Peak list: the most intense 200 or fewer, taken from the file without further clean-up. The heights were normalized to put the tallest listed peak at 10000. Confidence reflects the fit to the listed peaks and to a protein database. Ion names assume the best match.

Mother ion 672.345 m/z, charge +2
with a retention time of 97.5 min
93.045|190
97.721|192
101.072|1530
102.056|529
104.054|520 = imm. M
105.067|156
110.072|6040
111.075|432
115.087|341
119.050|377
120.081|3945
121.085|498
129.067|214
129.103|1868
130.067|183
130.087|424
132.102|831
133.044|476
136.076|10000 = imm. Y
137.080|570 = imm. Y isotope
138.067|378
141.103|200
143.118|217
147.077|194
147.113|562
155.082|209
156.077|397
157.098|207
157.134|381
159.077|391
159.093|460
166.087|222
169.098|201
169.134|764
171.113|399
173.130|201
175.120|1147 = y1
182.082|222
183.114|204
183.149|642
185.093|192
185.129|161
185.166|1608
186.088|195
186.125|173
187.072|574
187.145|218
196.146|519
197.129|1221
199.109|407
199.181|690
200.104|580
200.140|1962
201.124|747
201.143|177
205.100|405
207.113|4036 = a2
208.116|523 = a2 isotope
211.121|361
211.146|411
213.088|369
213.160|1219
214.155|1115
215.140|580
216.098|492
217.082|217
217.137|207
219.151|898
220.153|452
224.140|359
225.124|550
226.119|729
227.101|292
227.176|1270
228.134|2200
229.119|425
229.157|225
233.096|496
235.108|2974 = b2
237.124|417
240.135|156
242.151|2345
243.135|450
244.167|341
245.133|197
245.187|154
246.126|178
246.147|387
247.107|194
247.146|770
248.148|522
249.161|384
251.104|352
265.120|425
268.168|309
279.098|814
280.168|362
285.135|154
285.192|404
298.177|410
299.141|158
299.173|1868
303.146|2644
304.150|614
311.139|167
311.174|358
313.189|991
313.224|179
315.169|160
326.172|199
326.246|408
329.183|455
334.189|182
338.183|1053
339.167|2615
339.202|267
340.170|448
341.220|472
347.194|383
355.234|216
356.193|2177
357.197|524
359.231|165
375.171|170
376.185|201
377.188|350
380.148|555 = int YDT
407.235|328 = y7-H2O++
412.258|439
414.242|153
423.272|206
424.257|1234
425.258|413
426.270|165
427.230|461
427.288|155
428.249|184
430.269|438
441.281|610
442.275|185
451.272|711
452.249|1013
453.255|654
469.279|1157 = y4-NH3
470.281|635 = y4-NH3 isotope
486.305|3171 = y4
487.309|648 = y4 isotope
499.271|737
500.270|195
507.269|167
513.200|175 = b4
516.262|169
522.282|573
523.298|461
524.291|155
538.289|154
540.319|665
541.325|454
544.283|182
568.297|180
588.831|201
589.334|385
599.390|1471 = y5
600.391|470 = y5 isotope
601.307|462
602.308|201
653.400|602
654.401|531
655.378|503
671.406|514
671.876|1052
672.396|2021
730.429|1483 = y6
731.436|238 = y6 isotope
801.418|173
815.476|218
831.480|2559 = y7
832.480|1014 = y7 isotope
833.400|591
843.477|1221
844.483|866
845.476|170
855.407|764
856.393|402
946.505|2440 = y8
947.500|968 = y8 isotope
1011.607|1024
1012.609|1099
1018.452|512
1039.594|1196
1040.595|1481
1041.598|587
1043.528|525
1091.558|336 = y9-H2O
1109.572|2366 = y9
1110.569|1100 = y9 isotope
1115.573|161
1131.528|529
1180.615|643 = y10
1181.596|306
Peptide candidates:
- YAYDTMLPITR, 0.99
Modified residues: none
Elemental formula: C61H94N14O18S
Bond coverage: 8 of 10
Protein: Proteasome subunit alpha type (NEMVEDRAFT_v1g10968, A7SI51)
Residues: 96-106
Species: Nematostella vectensis

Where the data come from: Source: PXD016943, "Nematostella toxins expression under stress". Biological source: Nematostella vectensis. Digestion of the proteins employed trypsin. Mass spectrometer: Q Exactive. Fragmentation method: HCD.